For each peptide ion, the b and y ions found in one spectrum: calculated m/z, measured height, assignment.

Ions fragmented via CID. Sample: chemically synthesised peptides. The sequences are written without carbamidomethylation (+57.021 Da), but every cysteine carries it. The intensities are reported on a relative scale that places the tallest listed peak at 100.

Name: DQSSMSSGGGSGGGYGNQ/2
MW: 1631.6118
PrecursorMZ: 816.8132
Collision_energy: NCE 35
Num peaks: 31
244.093 7 b2
261.119 2 y2
318.141 16 y3
331.125 7 b3
418.157 7 b4
481.204 14 y4
538.226 14 y5
549.197 30 b5
595.247 12 y6
636.229 33 b6
652.269 58 y7
723.261 40 b7
739.301 42 y8
780.283 53 b8
796.322 47 y9
837.304 14 b9
853.344 23 y10
894.326 28 b10
910.365 63 y11
981.358 40 b11
997.397 88 y12
1038.379 19 b12
1084.429 100 y13
1095.401 19 b13
1152.422 16 b14
1215.469 21 y14
1302.501 14 y15
1315.486 40 b15
1372.507 14 b16
1389.534 9 y16
1486.550 33 b17

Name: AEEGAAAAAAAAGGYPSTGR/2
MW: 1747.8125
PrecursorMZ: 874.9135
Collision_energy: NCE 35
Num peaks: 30
333.188 1 y3
420.220 1 y4
458.188 1 b5
517.273 100 y5
529.225 4 b6
600.262 7 b7
671.299 12 b8
680.336 21 y6
710.352 2 y17^2
737.358 34 y7
742.337 20 b9
774.874 2 y18^2
794.379 81 y8
813.374 31 b10
839.395 2 y19^2
865.416 49 y9
884.411 13 b11
936.453 36 y10
955.448 49 b12
1007.490 28 y11
1012.469 22 b13
1069.491 18 b14
1078.528 22 y12
1149.565 17 y13
1220.602 9 y14
1232.554 69 b15
1291.639 4 y15
1329.607 2 b16
1416.639 2 b17
1517.687 3 b18

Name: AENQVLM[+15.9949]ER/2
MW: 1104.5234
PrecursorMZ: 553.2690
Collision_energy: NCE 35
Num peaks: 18
175.119 4 y1
201.087 8 b2
304.162 15 y2
315.130 6 b3
332.178 3 y5^2
396.208 2 y6^2
443.188 16 b4
451.197 43 y3
453.229 62 y7^2
517.750 4 y8^2
542.257 37 b5
564.281 100 y4
655.341 13 b6
663.349 50 y5
791.408 15 y6
802.376 8 b7
905.451 20 y7
931.419 5 b8

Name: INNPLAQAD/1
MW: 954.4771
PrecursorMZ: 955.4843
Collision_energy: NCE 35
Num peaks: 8
439.230 1 b4
552.314 9 b5
614.314 43 y6
623.351 29 b6
728.357 17 y7
751.410 70 b7
822.447 100 b8
842.400 1 y8

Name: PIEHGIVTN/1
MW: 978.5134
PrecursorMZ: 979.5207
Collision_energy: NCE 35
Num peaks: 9
340.187 2 b3
477.246 8 b4
534.267 15 b5
640.341 17 y6
647.351 54 b6
746.420 100 b7
769.384 8 y7
847.467 36 b8
882.468 1 y8

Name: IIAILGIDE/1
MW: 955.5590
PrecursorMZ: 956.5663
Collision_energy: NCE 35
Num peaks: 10
298.213 5 b3
411.297 12 b4
524.381 12 b5
546.277 23 y5
581.402 74 b6
659.361 100 y6
694.486 49 b7
730.398 91 y7
809.513 21 b8
843.482 37 y8